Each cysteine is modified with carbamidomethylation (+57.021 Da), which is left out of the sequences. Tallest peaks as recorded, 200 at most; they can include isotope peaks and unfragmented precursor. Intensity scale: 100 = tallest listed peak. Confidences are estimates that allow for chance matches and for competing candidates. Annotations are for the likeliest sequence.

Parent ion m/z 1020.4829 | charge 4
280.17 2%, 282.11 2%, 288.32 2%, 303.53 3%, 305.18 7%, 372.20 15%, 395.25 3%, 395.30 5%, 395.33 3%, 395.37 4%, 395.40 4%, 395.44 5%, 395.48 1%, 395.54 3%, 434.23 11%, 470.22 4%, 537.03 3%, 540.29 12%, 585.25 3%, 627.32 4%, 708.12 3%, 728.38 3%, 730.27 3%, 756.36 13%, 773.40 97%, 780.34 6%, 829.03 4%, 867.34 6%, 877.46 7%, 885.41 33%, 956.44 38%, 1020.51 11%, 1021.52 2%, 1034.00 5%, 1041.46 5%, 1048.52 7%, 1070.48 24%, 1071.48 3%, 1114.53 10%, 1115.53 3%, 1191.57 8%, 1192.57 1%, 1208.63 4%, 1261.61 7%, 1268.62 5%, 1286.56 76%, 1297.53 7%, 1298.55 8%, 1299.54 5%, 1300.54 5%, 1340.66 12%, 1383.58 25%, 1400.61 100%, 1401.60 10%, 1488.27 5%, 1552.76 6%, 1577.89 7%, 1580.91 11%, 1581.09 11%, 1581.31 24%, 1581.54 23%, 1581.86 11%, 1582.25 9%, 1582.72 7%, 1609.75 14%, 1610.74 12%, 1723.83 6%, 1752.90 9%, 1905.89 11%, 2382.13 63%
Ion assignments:
305.18 y3
372.20 b3
434.23 y4
470.22 internal PSIGD
540.29 b5
585.25 internal PASEEA
627.32 b6
756.36 b7
773.40 y7
885.41 b8
956.44 b9
1048.52 y19^2
1070.48 b10
1071.48 b10 M+1
1114.53 y10
1115.53 y10 M+1
1191.57 y22^2
1286.56 b12
1383.58 b13-NH3
1400.61 b13
1401.60 b13 M+1
1752.90 y16
2382.13 y22
Candidates, best first:
* SRQPASEEANTDNPSIGDNDLDANLLARPEDPLEEASK (confidence 0.90)
Explained intensity: 65%
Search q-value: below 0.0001
Protein: N-terminal acetlytransferase-related (G4VJK0)
Location: 636-673
Neutral mass: 4077.902 Da
Order not shown by the fragments: S1-Q3, P4-A5, T11-D12, P14-I16, G17-N19, D20-D22, A23-R28, P29-D31, P32-E34, A36-K38

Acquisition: The sample was sourced from Schistosoma mansoni. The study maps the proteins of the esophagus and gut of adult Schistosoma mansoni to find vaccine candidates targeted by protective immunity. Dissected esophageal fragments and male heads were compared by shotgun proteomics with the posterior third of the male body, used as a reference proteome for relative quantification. Conditions of this sample: material: esophageal fragment; time: adult, 45 days after mouse infection. The proteins had been digested by trypsin.